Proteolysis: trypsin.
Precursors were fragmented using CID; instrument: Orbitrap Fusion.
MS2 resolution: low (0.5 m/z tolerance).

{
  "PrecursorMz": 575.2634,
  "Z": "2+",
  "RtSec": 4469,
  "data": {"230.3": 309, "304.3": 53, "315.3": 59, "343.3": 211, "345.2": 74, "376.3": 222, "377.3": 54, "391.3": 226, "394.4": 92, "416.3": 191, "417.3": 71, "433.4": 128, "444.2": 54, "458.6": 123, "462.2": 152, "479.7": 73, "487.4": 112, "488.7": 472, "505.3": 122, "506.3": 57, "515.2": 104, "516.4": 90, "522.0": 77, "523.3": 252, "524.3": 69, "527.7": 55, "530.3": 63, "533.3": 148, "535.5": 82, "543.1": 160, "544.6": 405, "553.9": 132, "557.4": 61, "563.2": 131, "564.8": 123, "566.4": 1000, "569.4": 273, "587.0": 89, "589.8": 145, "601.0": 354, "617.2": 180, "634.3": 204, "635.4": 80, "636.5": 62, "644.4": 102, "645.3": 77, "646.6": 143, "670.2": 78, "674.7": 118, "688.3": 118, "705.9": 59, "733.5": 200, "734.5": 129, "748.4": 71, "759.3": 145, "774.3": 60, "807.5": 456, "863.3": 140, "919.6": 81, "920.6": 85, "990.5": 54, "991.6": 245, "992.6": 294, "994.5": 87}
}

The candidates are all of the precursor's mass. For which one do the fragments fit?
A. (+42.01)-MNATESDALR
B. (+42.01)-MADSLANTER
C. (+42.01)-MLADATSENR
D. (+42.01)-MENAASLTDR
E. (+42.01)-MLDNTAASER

E - (+42.01)-MLDNTAASER. Matched ions (b and y): 2 for A, 2 for B, 5 for C, 6 for D and 12 for E.

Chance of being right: 99%
Identified fragments: 304.3 = y2, 391.3 = y3, 444.2 = y4-18, 462.2 = y4, 488.7 = y9^2, 515.2 = y5-18, 533.3 = y5, 566.4 = p-18^2, 617.2 = b5, 634.3 = y6, 635.4 = y6 M+1, 670.2 = b6-18, 688.3 = b6, 748.4 = y7, 759.3 = b7, 863.3 = y8